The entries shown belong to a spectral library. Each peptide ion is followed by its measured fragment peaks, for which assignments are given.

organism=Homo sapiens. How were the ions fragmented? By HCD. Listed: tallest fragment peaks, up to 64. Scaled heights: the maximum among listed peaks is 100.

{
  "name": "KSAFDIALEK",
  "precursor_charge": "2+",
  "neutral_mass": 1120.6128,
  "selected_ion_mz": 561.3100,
  "data": {"115.0499": 6, "120.0804": [8, "immonium F"], "129.1019": [100, "y1-H2O"], "130.0862": [21, "y1-NH3"], "132.0764": 21, "147.1122": [40, "y1"], "173.1279": 8, "198.1227": [7, "b2-H2O"], "199.1071": [22, "b2-NH3"], "209.0552": 8, "216.0972": 7, "218.1492": 46, "226.0811": 19, "227.1022": 24, "240.1335": 6, "243.1081": 55, "258.1442": [19, "y2-H2O"], "276.1544": [16, "y2"], "297.1552": 8, "315.1655": 7, "333.1747": 17, "338.1813": 6, "341.1438": 10, "356.1916": 28, "389.2390": [12, "y3"], "421.1709": [8, "internal-SAFD"], "440.2151": 8, "457.2404": 11, "460.2754": [20, "y4"], "480.2444": 32, "501.7483": 7, "502.2440": 8, "502.7459": 9, "511.2542": 16, "549.2653": [10, "b5"], "552.3083": [14, "precursor-H2O++"], "552.8021": [30, "precursor-NH3++"], "573.3557": [19, "y5"], "579.3138": 15, "587.2802": 7, "605.2896": 13, "624.2739": 6, "640.3064": 14, "641.2999": 9, "642.2953": 7, "658.3174": 14, "680.3598": 11, "681.3630": 11, "688.3887": [12, "y6"], "713.8530": 9, "733.3792": [19, "b7"], "749.3674": 8, "777.3804": 14, "778.3726": 8, "794.3999": 33, "795.4048": 35, "835.4510": [19, "y7"], "846.4758": [13, "b8"], "906.4872": [32, "y8"], "975.5034": [17, "b9"], "993.5228": [80, "y9"], "1003.4893": 10, "1021.5004": 7, "1022.4893": 7}
}
Confidence in the match: confident, 99%

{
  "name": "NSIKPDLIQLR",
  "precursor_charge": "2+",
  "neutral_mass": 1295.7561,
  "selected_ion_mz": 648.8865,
  "data": {"120.0808": 2, "129.1024": 36, "130.0860": 3, "136.0758": 1, "147.1128": 9, "157.0608": 2, "174.0875": [5, "a2"], "175.1190": [7, "y1"], "184.0718": [3, "b2-H2O"], "185.0552": [1, "b2-NH3"], "202.0822": [18, "b2"], "202.0996": 1, "213.0866": [1, "internal-PD"], "215.1394": 6, "232.0612": 1, "233.1646": 4, "238.1187": 2, "242.1861": [6, "internal-IK"], "243.1340": 42, "261.1596": 3, "267.1455": 1, "269.1609": 4, "276.1707": 8, "279.1450": 4, "280.1255": 4, "287.1716": [1, "a3"], "294.1813": 46, "297.1556": [13, "b3-H2O"], "298.1390": [3, "b3-NH3"], "315.1660": [19, "b3"], "315.2003": 1, "326.1717": [3, "internal-PDL"], "328.2238": 1, "350.9812": 2, "356.2177": 30, "390.2019": 5, "399.2352": [1, "y3-NH3"], "407.2653": 32, "416.2591": [1, "y3"], "427.7584": [4, "y7++"], "475.2933": 6, "491.8060": [8, "y8++"], "503.2874": 5, "518.2988": 2, "529.3459": [3, "y4"], "536.3085": 5, "567.3170": [1, "internal-PDLIQ"], "631.3779": 3, "639.8818": [2, "precursor-H2O++"], "640.3748": [7, "precursor-NH3++"], "642.4302": [35, "y5"], "757.4594": [5, "y6"], "758.4528": 2, "837.4814": [3, "y7-NH3"], "854.5095": [100, "y7"], "982.6022": [19, "y8"], "1095.6929": [3, "y9"]}
}
Confidence in the match: confident, 99%

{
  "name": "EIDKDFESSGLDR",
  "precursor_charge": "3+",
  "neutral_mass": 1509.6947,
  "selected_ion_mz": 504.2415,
  "data": {"120.0809": [21, "immonium F"], "129.0661": 2, "129.1025": 4, "130.0655": 2, "143.1179": [3, "internal-GL-CO"], "147.0762": 2, "167.0560": 2, "171.1124": [2, "internal-GL"], "172.0758": 2, "175.0864": 7, "175.1190": [8, "y1"], "190.0864": 2, "197.1282": 6, "199.0710": 3, "201.1230": 2, "209.0922": 2, "214.0819": 2, "215.1392": [6, "a2"], "217.0972": 6, "218.0805": 2, "225.1233": [2, "b2-H2O"], "226.1186": 3, "235.1076": [100, "internal-DF-CO"], "244.1288": [2, "internal-DK"], "245.0926": 4, "249.1238": [2, "internal-FE-CO"], "254.1503": 2, "255.1091": 2, "263.1025": [27, "internal-DF"], "265.1397": [2, "y5-H2O++"], "272.1355": [7, "y2-H2O"], "272.1607": 2, "277.1175": [4, "internal-FE"], "290.1458": [3, "y2"], "299.0606": 5, "374.1349": [2, "internal-DFE-H2O"], "385.2187": [6, "y3-H2O"], "392.1452": [5, "internal-DFE"], "403.2285": [3, "y3"], "425.2146": 3, "442.2406": [22, "y4-H2O"], "460.2519": [15, "y4"], "529.2729": [24, "y5-H2O"], "547.2844": [12, "y5"], "565.2632": 3, "580.2891": 1, "583.2698": [8, "b5-H2O"], "598.2953": 5, "616.3047": [66, "y6-H2O"], "634.3155": [15, "y6"], "702.3480": 2, "709.3276": 2, "727.3351": 11, "730.3385": [9, "b6-H2O"], "745.3465": [57, "y7-H2O"], "763.3644": [2, "y7"], "902.4024": 1, "1025.4614": [1, "y9"]}
}
Confidence in the match: fairly confident, 90%

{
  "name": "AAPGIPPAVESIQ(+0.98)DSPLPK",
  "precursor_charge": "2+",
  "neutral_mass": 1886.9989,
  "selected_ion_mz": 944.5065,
  "data": {"115.0869": [1, "a2"], "127.0867": [1, "internal-PG-CO"], "129.1025": [2, "y1-H2O"], "155.0814": [28, "internal-PG"], "169.0972": [4, "internal-AP"], "172.1080": 15, "183.1489": [2, "internal-IP-CO"], "211.1436": [2, "internal-IP"], "226.1177": [3, "internal-APG"], "226.1550": [5, "y2-H2O"], "240.1703": 29, "244.1654": [24, "y2"], "266.1491": [4, "internal-PPA"], "268.1654": [24, "internal-PGI"], "269.1645": 5, "297.1553": [23, "b4"], "311.2070": 3, "337.2230": 4, "339.2025": [11, "internal-APGI"], "365.2178": [11, "internal-PGIP"], "382.2451": [20, "a5"], "397.2086": [1, "internal-PAVE"], "410.2395": [22, "b5"], "454.3012": [4, "y4"], "494.2597": [4, "internal-PPAVE"], "541.3345": [14, "y5"], "581.2917": [2, "internal-PPAVES"], "656.3663": [2, "y6"], "691.3630": [1, "y13++"], "691.8690": 5, "694.3753": 2, "739.8890": [89, "y14++"], "740.3907": [100, "y14++ isotope"], "785.4036": [3, "y7"], "802.3596": 1, "823.4156": 3, "873.4672": [7, "y17++"], "873.9700": [14, "y17++ isotope"], "887.4205": 1, "938.4474": 13, "985.5211": [4, "y9"], "1007.4692": 3, "1025.4694": 2, "1114.5681": [6, "y10"], "1206.6176": 1, "1207.6224": 2, "1208.6211": 2, "1213.6134": 3, "1214.6527": [3, "b13-H2O"], "1235.6141": 8, "1284.6702": [4, "y12"], "1381.7083": [6, "y13"], "1382.7146": [7, "y13 isotope"], "1383.7517": 2, "1460.7631": [2, "y14-H2O"], "1461.7729": 4, "1477.7993": 1, "1478.7751": [62, "y14"]}
}
Confidence in the match: confident, 99%

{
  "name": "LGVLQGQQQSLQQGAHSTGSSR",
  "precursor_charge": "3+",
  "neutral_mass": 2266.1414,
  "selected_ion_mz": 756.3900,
  "data": {"101.0718": [18, "immonium Q"], "110.0721": [8, "immonium H"], "113.0968": 8, "120.0814": 10, "127.0870": 6, "129.1028": 8, "136.0763": 24, "171.1135": [6, "b2"], "175.1195": [8, "y1"], "192.8447": 8, "196.6040": 100, "196.6098": 50, "196.6127": 8, "225.1607": 6, "226.1193": 9, "240.0985": 7, "242.1506": [7, "internal-LQ"], "270.1819": [41, "b3"], "355.2713": 8, "398.2420": [6, "internal-GVLQ"], "491.8812": 6, "507.2542": [8, "y5"], "510.9460": 18, "563.2917": 6, "594.2864": [23, "y6"], "639.9888": 9, "640.6542": 8, "654.9860": 11, "658.3227": [10, "y13++"], "664.3064": 6, "695.5694": 6, "706.8464": 7, "708.3464": 8, "713.8442": [6, "y14-NH3++"], "715.3603": 8, "722.3522": [10, "y14++"], "724.8392": 6, "731.3459": [21, "y7"], "747.6963": 8, "773.8148": 8, "777.3785": [17, "y15-H2O++"], "777.8716": [18, "y15-NH3++"], "802.3777": [6, "y8"], "841.9009": [6, "y16-NH3++"], "859.4044": [28, "y9"], "861.4025": 7, "870.4106": [7, "y17-NH3++"], "878.9213": [60, "y17++"], "923.0812": 8, "925.9312": 7, "933.9492": [8, "y18-H2O++"], "942.9516": [11, "y18++"], "954.4564": 6, "987.4623": [21, "y10"], "991.4799": 6, "1113.4639": 7, "1115.5237": [9, "y11"], "1196.3077": 6, "1315.6396": [23, "y13"], "1369.1538": 6, "1722.7061": 8, "1779.5496": 7, "1779.6859": 6, "1993.8783": 6}
}
Confidence in the match: confident, 99%

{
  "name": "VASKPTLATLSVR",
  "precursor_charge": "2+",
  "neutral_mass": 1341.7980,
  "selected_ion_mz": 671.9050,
  "data": {"129.1024": 43, "143.1180": [3, "a2"], "171.1124": [6, "b2"], "175.1189": [6, "y1"], "181.0973": 2, "198.1235": [13, "internal-SK-H2O"], "213.1229": 1, "216.1343": [35, "internal-SK"], "232.0607": 1, "254.0426": 2, "255.1442": 1, "258.1439": [2, "b3"], "269.1609": [1, "internal-ASK-H2O"], "287.1705": [4, "internal-ASK"], "294.9519": 2, "300.1553": 1, "361.2200": [2, "y3"], "368.2300": [2, "b4-H2O"], "386.8926": 1, "417.9815": 1, "465.2875": [1, "b5-H2O"], "479.2874": [1, "y9++"], "479.7902": 2, "507.0073": 1, "543.3399": [5, "y10++"], "557.3221": 2, "575.3534": [5, "y5"], "628.3809": [1, "y6-H2O"], "628.8309": 3, "646.3865": [9, "y6"], "650.8331": 4, "759.4747": [4, "y7"], "860.5225": [7, "y8"], "939.5615": [5, "y9-H2O"], "957.5732": [100, "y9"]}
}
Confidence in the match: confident, 99%